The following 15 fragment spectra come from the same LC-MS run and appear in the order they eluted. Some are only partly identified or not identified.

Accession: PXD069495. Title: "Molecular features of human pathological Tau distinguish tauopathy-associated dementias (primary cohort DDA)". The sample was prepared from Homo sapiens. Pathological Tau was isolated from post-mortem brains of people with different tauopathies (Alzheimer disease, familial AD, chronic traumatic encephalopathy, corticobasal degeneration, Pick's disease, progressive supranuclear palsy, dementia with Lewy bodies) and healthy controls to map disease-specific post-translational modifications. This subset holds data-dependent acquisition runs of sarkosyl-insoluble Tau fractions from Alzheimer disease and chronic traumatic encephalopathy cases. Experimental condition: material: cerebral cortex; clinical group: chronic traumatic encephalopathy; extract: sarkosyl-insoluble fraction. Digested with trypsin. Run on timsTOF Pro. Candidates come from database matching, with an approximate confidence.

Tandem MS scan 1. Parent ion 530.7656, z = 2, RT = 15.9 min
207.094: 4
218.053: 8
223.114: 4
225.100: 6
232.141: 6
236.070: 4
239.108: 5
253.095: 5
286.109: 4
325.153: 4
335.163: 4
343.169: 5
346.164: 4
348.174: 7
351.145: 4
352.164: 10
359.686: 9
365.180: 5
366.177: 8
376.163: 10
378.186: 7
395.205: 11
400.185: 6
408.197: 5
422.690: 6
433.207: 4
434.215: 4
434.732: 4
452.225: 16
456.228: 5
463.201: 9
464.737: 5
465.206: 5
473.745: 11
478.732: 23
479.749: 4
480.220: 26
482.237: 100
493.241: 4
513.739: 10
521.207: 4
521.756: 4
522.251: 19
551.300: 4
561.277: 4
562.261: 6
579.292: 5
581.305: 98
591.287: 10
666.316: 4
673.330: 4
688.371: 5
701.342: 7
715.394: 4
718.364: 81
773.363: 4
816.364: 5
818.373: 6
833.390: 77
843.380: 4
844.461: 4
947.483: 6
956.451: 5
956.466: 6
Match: NLN[Deamidated]HVSYGR (prob. 99%)
Fragment matches:
232.14,y2
395.21,y3
482.24,y4
581.31,y5
718.36,y6
359.69,y6++
833.39,y7
473.75,y8++
480.22,b4
579.29,b5
666.32,b6
465.21,y4-NH3
701.34,y6-NH3
816.36,y7-NH3
408.20,y7-H2O++
464.74,y8-H2O++
325.15,b3-H2O
561.28,b5-H2O
562.26,b5-NH3
452.23,a4
521.76,precursor-H2O++
522.25,precursor-NH3++
225.10,int. N[Deamidated]H-CO
253.10,int. N[Deamidated]H
352.16,int. N[Deamidated]HV
366.18,int. LN[Deamidated]H

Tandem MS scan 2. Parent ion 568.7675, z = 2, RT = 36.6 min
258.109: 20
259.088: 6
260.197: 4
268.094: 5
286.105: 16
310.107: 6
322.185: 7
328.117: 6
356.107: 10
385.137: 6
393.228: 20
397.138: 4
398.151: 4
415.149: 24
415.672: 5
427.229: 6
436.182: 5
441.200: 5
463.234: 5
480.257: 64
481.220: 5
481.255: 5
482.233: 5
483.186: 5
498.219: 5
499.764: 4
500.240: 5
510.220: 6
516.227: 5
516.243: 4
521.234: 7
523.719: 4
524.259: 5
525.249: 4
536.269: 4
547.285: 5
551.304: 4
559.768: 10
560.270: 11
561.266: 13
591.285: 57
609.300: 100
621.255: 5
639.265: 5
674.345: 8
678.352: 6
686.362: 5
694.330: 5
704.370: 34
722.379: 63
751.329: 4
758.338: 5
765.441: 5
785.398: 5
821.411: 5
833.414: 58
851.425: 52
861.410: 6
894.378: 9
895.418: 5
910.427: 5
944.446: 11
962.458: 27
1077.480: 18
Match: SSE[Dehydrated]EIESAFR (prob. 80%)
Fragment matches:
322.19,y2
393.23,y3
480.26,y4
609.30,y5
722.38,y6
851.43,y7
962.46,y8
525.25,y9++
286.11,b3
415.15,b4
463.23,y4-NH3
591.29,y5-H2O
704.37,y6-H2O
833.41,y7-H2O
944.45,y8-H2O
516.24,y9-H2O++
268.09,b3-H2O
397.14,b4-H2O
510.22,b5-H2O
639.27,b6-H2O
258.11,a3
559.77,precursor-H2O++
328.12,int. SE[Dehydrated]E
441.20,int. SE[Dehydrated]EI
560.27,precursor-H2O++ isotope

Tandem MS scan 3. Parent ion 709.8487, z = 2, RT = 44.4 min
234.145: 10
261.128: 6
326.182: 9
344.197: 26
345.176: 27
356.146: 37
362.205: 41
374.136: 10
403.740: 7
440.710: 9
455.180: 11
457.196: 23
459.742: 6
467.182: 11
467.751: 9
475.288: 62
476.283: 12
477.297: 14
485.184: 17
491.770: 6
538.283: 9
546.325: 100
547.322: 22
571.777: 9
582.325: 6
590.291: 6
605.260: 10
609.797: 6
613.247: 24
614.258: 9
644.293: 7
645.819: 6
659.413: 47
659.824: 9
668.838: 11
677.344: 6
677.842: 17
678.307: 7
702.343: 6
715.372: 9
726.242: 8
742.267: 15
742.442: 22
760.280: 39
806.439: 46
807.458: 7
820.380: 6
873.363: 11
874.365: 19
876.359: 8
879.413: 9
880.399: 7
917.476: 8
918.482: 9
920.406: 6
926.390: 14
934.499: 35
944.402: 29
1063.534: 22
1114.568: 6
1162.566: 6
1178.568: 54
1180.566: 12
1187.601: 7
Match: [Formyl]-EVDEQMLAIQSK (prob. 75%)
Fragment matches:
234.15,y2
362.21,y3
475.29,y4
546.33,y5
659.41,y6
1162.57,y10
760.28,b6
873.36,b7
944.40,b8
344.20,y3-H2O
345.18,y3-NH3
742.27,b6-H2O
926.39,b8-H2O

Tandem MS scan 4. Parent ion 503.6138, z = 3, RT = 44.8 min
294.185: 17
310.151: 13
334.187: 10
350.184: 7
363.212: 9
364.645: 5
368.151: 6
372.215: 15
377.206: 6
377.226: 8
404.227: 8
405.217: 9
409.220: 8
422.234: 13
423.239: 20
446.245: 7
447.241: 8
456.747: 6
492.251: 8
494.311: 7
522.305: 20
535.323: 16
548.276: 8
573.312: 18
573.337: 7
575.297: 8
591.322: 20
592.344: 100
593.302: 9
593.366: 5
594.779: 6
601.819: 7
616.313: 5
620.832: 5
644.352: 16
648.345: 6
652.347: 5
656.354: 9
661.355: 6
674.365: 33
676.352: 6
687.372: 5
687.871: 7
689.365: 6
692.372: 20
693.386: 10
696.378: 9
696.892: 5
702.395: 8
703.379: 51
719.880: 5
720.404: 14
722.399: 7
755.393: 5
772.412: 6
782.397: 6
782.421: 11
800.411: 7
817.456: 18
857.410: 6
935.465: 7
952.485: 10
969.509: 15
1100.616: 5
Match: VATHLS[Dehydrated]TPQGLQFK (prob. 80%); or VATHLST[Dehydrated]PQGLQFK (prob. 5%)
The site of the modification is ambiguous.
Fragment matches (best match):
294.19,y2
422.23,y3
535.32,y4
592.34,y5
720.40,y6
817.46,y7
1100.62,y10
409.22,b4
522.31,b5
591.32,b6
692.37,b7
404.23,y3-H2O
405.22,y3-NH3
703.38,y6-NH3
969.51,y9-H2O
661.36,y12-NH3++
696.38,y13-H2O++
573.31,b6-H2O
674.37,b7-H2O
494.31,a5
310.15,int. ATH

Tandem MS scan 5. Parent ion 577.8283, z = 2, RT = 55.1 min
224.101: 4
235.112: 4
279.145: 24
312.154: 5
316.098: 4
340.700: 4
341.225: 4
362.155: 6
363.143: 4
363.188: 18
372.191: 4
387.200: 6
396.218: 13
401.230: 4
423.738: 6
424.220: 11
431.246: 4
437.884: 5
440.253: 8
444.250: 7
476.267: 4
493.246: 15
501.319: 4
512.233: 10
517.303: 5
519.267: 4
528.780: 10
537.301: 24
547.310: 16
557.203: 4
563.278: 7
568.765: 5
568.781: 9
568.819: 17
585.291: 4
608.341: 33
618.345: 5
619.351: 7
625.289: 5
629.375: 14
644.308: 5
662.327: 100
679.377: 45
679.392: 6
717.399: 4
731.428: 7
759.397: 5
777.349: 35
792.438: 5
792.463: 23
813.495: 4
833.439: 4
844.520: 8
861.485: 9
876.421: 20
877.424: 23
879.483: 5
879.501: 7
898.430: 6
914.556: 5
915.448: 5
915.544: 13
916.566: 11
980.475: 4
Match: QE[Dehydrated]ALLAAISEK (prob. 90%)
Fragment matches:
363.19,y3
476.27,y4
547.31,y5
618.35,y6
731.43,y7
844.52,y8
915.54,y9
424.22,b4
537.30,b5
608.34,b6
679.38,b7
792.46,b8
879.50,b9
861.49,b9-H2O
568.82,precursor-H2O++

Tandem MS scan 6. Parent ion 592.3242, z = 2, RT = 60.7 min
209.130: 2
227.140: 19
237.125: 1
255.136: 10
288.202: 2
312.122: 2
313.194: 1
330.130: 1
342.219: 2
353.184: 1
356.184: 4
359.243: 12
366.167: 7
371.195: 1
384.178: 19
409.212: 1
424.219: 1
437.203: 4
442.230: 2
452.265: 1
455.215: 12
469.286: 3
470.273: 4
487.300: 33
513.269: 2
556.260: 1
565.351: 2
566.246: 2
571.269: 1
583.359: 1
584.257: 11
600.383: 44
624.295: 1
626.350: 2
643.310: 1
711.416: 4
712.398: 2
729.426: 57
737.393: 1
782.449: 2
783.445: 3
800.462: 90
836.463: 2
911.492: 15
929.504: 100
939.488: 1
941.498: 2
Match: [Delta:H(2)C(2)]-DLEALQAELR (prob. 30%)
Fragment matches:
288.20,y2
729.43,y6
800.46,y7
929.50,y8
255.14,b2
384.18,b3
455.22,b4
470.27,y4-H2O
711.42,y6-H2O
712.40,y6-NH3
782.45,y7-H2O
783.45,y7-NH3
911.49,y8-H2O
237.13,b2-H2O
366.17,b3-H2O
437.20,b4-H2O
227.14,a2
356.18,a3
442.23,int. EALQ

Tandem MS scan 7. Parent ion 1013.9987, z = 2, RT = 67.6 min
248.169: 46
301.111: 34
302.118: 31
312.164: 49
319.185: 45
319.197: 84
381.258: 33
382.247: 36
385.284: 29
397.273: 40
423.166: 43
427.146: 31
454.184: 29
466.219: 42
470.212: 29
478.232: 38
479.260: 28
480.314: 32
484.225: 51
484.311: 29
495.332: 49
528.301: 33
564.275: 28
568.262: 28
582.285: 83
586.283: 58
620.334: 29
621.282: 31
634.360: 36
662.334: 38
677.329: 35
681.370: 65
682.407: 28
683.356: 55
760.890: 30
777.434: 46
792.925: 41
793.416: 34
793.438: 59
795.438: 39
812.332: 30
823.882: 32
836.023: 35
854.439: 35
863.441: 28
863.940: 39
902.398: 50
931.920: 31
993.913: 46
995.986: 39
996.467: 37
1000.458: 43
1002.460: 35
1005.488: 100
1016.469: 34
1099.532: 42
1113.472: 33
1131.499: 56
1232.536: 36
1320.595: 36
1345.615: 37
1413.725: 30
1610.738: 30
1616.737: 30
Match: no reliable match

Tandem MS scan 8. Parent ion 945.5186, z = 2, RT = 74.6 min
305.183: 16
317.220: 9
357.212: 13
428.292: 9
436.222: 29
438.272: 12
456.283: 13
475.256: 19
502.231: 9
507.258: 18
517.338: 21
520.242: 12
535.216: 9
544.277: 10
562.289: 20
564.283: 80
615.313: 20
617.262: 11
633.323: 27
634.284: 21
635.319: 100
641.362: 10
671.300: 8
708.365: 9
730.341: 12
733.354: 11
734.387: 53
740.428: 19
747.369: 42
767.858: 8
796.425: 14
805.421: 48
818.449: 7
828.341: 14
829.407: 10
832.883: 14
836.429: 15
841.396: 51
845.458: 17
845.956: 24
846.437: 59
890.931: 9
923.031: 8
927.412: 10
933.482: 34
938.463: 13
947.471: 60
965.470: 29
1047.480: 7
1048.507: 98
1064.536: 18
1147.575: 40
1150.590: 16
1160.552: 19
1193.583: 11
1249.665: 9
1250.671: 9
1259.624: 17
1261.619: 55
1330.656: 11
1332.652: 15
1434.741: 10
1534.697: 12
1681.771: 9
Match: TVVGVGQVGM[Oxidation]AC[Propionamide]AISILGK (prob. 85%)
Fragment matches:
317.22,y3
517.34,y5
1150.59,y11
1249.67,y12
1434.74,y14
845.46,y17++
357.21,b4
456.28,b5
641.36,b7
740.43,b8
438.27,b5-H2O
845.96,y17++ isotope
1250.67,y12 isotope

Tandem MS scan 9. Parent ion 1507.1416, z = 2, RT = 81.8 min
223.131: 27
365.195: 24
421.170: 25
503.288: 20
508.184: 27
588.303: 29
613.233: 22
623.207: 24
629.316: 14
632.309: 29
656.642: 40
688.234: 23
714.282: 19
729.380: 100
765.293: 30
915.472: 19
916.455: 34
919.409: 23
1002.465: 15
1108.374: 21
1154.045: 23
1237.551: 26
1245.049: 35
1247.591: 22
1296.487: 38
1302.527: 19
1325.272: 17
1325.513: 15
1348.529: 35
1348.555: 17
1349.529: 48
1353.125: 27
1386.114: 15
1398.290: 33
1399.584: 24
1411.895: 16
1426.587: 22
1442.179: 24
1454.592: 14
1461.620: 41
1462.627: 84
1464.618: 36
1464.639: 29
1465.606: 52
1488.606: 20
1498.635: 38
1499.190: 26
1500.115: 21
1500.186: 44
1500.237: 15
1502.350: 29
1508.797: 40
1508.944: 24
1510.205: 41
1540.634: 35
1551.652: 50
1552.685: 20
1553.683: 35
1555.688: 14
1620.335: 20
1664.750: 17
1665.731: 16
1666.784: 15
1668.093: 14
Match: SQM[Oxidation]YSTDYDQ[Deamidated]ILPDC[Propionamide]YSWPEEVQK (prob. 35%); or SQM[Oxidation]YSTDYDQILPDC[Propionamide]YSWPEEVQK isolated at M+1 (prob. 10%)
A deamidated peptide is hard to tell from a heavier isotope of the unmodified one.
Fragment matches (best match):
503.29,y4
729.38,y6
915.47,y7
1551.65,y12
1664.75,y13
1399.58,y22++
613.23,b5
714.28,b6
1349.53,b11
1462.63,b12
1002.47,y16-H2O++
1454.59,y23-H2O++
508.18,b4-H2O
1498.64,precursor-NH3++

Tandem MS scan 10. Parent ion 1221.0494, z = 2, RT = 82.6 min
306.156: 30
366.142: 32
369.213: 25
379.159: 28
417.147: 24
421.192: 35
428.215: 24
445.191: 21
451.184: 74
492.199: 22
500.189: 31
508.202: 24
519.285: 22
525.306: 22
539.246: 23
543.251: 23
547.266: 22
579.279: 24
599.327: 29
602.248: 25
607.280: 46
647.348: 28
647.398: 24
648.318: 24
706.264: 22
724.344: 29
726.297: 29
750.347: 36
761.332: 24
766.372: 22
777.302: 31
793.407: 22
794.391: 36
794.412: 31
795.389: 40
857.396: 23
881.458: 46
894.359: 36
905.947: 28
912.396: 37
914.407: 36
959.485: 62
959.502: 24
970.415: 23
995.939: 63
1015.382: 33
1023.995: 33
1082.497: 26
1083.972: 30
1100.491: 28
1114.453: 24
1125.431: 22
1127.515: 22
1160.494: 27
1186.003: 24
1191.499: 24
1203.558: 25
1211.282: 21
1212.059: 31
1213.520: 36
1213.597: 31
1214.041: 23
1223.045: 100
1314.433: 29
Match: ELLQN[Deamidated]ADDANATEC[Propionamide]SFLIDMR (prob. 30%); or ELLQNADDAN[Deamidated]ATEC[Propionamide]SFLIDMR (prob. 20%)
The site of the modification is ambiguous.
Fragment matches (best match):
306.16,y2
647.35,y5
794.41,y6
881.46,y7
970.42,y17-H2O++

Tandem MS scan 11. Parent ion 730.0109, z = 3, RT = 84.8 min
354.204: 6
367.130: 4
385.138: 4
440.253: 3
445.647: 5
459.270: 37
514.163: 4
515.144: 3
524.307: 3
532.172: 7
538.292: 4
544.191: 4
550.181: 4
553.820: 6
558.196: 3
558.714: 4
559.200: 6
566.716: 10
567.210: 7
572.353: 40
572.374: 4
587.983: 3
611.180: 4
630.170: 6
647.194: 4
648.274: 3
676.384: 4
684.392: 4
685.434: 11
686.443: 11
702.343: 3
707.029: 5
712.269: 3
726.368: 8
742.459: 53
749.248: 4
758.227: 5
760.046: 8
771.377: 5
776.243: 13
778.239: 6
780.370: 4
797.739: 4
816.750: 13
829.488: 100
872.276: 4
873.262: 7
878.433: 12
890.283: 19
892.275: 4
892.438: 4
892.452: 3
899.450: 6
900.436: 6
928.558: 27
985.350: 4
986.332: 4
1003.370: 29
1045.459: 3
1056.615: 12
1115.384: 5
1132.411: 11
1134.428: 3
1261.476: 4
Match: [Formyl]-ENEMDENLEQVSGIIGNLR (prob. 65%)
Fragment matches:
459.27,y4
572.35,y5
685.43,y6
742.46,y7
829.49,y8
928.56,y9
1056.62,y10
532.17,b4
647.19,b5
776.24,b6
890.28,b7
1003.37,b8
1132.41,b9
514.16,b4-H2O
515.14,b4-NH3
630.17,b5-NH3
758.23,b6-H2O
872.28,b7-H2O
873.26,b7-NH3
985.35,b8-H2O
986.33,b8-NH3
1115.38,b9-NH3

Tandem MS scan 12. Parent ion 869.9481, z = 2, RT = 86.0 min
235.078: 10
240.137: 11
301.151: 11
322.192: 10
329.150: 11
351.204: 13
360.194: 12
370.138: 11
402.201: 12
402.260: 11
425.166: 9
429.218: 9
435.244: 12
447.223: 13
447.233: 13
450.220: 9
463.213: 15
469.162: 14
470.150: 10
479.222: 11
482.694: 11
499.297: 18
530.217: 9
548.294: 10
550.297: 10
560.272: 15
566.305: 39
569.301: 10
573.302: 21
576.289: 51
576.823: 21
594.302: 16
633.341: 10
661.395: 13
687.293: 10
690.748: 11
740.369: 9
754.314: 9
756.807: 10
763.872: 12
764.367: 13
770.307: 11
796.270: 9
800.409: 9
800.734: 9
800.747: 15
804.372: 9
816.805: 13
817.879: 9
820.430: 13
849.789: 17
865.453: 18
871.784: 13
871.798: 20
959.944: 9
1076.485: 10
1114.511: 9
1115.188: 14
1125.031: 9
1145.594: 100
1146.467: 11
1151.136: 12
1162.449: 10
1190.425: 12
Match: IVM[Oxidation]SFPLDNVDIGFR (prob. 75%)
Fragment matches:
322.19,y2
820.43,y7
1145.59,y10
573.30,y10++
763.87,y13++
360.19,b3
447.22,b4
594.30,b5
402.20,y7-NH3++
429.22,b4-H2O
576.29,b5-H2O
764.37,y13++ isotope

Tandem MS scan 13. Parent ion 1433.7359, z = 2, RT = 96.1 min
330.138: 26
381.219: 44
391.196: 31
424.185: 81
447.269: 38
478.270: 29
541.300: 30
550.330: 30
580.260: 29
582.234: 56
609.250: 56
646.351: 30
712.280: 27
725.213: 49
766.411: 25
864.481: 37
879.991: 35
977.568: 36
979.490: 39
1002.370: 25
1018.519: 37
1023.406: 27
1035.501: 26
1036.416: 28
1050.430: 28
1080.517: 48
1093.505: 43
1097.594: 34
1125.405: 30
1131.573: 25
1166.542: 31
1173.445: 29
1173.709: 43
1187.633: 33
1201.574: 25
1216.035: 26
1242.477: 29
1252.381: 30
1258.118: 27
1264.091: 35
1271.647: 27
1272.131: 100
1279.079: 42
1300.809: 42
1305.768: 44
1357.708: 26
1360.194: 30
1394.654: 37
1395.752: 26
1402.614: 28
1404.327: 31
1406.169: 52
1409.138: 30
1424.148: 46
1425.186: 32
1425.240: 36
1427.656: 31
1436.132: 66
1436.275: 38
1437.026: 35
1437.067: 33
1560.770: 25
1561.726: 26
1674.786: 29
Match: LPIPESQVITINPELPVEEAAEDYAK isolated at M+1 (prob. 40%)
Fragment matches:
381.22,y3
1560.77,y14
1674.79,y15
1271.65,y23++
550.33,b5
864.48,b8
977.57,b9
1305.77,b12
1173.71,b11-H2O

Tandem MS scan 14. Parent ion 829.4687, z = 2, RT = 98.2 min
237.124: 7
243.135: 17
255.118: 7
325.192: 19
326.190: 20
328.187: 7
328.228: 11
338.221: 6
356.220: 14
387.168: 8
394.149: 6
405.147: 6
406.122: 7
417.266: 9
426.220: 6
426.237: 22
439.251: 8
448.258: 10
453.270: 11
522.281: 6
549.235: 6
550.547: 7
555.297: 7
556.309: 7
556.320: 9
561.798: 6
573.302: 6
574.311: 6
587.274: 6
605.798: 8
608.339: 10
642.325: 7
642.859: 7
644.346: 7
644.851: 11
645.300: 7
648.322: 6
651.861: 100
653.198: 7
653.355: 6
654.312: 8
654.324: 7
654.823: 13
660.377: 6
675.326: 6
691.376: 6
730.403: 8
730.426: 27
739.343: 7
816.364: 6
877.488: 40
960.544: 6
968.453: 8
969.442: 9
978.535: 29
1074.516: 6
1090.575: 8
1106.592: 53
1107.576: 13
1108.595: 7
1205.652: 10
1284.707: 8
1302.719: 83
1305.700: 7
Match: [Formyl]-ITIPVQTFSNLQIR (prob. 85%)
Fragment matches:
730.43,y6
877.49,y7
439.25,y7++
978.54,y8
1106.59,y9
1205.65,y10
1302.72,y11
651.86,y11++
243.14,b2
356.22,b3
453.27,b4
1284.71,y11-H2O
642.86,y11-H2O++
328.23,a3
426.24,int. PVQT
573.30,int. PVQTF

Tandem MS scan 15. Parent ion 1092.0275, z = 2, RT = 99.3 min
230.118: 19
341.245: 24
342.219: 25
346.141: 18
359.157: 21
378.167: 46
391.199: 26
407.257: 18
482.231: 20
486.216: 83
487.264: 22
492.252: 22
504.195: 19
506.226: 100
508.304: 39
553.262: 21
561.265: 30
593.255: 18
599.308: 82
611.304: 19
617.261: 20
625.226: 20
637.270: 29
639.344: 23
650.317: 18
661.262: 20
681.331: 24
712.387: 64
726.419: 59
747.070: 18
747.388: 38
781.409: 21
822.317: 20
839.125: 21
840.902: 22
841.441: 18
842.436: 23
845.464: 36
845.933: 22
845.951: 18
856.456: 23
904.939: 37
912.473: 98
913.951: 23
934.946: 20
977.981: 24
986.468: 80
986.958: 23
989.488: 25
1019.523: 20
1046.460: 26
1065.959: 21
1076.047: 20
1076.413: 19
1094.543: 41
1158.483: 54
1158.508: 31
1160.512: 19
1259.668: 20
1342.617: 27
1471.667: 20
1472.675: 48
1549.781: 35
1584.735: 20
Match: [Formyl]-VTEQLIEAINNGDFEAYTK (prob. 40%)
Fragment matches:
611.30,y5
1158.51,y10
1342.62,y12
1471.67,y13
1584.74,y14
977.98,y17++
486.22,b4
599.31,b5
712.39,b6
841.44,b7
912.47,b8
840.90,y15-NH3++
904.94,y16-NH3++
359.16,int. TEQ